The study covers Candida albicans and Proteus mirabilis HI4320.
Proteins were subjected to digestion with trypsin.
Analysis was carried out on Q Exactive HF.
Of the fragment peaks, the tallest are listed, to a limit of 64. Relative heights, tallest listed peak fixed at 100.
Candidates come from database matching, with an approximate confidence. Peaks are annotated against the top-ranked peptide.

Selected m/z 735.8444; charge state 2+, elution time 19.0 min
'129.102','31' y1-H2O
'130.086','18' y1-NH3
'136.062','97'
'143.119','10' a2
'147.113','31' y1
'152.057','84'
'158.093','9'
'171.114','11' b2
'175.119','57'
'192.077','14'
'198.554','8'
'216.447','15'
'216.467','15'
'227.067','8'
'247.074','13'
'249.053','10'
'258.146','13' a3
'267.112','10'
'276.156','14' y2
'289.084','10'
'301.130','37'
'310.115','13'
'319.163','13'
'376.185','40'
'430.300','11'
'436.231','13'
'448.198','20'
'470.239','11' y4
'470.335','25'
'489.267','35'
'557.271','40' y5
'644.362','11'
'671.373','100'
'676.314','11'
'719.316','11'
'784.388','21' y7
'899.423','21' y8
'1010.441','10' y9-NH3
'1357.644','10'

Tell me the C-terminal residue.
Lysine [K].

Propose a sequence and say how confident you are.
* LGDGTQDNLSGHEK, 99%

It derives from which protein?
Aspartate--ammonia ligase (asnA, B4F0D5, Proteus mirabilis), residues 40 to 53.

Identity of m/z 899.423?
m/z 899.423 is identified as y8, representing the last 8 residues (DNLSGHEK), charge 1+.

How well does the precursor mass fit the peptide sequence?
We calculate m/z 735.8446, so the error is -0.3 ppm.

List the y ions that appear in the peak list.
y1, y2, y4, y5, y7 and y8.